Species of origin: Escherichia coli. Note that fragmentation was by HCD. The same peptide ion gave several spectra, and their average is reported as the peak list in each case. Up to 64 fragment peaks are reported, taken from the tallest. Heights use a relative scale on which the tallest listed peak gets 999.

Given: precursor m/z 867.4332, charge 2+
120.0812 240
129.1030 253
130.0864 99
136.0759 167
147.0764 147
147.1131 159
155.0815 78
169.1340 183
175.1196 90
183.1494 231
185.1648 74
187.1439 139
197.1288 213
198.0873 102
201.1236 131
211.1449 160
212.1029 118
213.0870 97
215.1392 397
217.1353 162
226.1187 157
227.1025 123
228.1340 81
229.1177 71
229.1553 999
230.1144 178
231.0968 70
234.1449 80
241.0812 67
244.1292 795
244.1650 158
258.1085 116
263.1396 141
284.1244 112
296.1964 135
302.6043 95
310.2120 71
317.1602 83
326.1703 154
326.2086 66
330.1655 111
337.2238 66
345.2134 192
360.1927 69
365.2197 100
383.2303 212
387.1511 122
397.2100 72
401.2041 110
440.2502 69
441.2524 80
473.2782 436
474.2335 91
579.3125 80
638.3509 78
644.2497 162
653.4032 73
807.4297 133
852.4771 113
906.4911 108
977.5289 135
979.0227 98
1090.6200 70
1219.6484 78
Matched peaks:
immonium F	120.0812
y1-H2O	129.1030
y1-NH3	130.0864
y1	147.1131
y3	345.2134
b3	387.1511
y5	579.3125
b5	644.2497
y7	807.4297
y8	906.4911
y9	977.5289
y10	1090.6200
y11	1219.6484
Possible peptides:
  (carb)-DDLQELAVVESFPTK | firm
Backbone bonds with an ion: 9 of 14; Protein: Translation initiation factor IF-3 (infC, P0A707); Residues: 150-164; Species: Escherichia coli; Residues the ladder does not order: D1-L3, V9-E10, S11-F12, P13-T14